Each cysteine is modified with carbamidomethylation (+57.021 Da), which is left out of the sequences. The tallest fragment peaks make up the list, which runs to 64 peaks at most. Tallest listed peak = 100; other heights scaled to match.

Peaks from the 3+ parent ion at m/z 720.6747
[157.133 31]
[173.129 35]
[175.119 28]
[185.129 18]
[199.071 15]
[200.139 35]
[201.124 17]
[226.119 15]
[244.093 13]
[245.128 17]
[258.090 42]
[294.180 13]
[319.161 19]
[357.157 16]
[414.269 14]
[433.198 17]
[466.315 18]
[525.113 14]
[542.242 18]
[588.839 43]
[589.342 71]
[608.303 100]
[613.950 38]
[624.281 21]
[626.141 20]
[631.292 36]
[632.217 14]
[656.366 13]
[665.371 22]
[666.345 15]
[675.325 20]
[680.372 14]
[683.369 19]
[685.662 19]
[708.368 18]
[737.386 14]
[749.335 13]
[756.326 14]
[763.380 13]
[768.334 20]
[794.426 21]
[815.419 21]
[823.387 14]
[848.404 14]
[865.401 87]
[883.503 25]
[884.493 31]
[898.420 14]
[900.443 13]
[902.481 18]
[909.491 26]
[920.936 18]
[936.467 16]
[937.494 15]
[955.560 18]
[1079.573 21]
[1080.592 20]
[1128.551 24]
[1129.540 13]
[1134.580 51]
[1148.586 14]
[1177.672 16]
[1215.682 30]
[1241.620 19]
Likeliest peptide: IPIPCVNAVDSEPCPSNYK [90%]
Chemical formula: C93H146N24O31S2
Calculated mass: 2159.0027 Da
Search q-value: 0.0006
Protein's organism: Homo sapiens
Precursor neutral mass: 2159.002 Da
Order not shown by the fragments: I1-V6, A8-D10, S11-E12, P15-K19
Fragment matches:
m/z 433.198: y7++
m/z 608.303: y5
m/z 680.372: b6
m/z 768.334: y6
m/z 794.426: b7
m/z 865.401: y7
m/z 1079.573: b10
m/z 1148.586: b11-H2O

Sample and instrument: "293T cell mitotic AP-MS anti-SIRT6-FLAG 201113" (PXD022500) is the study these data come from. Species of origin: Homo sapiens. Sample conditions: strain: HEK293T; material: cells; treatment: paclitaxel (mitotic arrest); time: mitosis; medium: DMEM with 10% fetal bovine serum; extract: anti-FLAG immunoprecipitation, in-gel digest. The proteins had been digested by trypsin. MS/MS on Q Exactive HF, fragmentation by HCD.